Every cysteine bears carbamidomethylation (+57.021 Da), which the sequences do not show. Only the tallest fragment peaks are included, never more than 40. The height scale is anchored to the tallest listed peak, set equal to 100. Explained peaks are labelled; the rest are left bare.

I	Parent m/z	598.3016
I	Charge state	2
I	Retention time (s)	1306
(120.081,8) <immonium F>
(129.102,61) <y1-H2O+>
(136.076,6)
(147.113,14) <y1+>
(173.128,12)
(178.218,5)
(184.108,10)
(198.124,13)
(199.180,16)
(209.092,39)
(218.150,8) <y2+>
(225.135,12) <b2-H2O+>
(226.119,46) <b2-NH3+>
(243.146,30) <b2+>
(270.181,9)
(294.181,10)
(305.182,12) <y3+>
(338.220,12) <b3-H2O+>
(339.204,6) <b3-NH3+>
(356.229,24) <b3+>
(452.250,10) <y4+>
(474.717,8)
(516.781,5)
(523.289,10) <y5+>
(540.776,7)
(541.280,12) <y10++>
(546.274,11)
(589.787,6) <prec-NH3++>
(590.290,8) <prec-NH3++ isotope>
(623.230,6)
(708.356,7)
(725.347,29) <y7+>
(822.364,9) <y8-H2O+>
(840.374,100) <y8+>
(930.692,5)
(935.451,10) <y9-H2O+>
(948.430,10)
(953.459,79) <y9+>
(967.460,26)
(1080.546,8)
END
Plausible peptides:
* NKIN(+0.98)SDAFSAK, near certain, 99%
Mods: deamidation on N4; Theoretical neutral mass: 1194.5881 Da; Error: +0.5 ppm; Intensity explained: 70%; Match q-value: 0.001; From protein: Putative auto-transporter adhesin head GIN domain-containing protein (Fjoh_2749, A5FGA3); Position in protein: 125-135; Taxon: Flavobacterium johnsoniae; Neutral mass: 1194.589 Da; Stretches of unproven order: S5-D6

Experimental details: Material from Flavobacterium johnsoniae UW101 was analysed. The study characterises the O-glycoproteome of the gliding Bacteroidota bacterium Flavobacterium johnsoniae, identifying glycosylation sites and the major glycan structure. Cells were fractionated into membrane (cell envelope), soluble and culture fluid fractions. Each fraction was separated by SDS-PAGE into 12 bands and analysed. Conditions of this sample: strain: UW101; extract: SDS-PAGE gel bands, trypsin digest. Proteolytic enzyme: trypsin. Measurements were performed with Orbitrap Fusion Lumos as the instrument.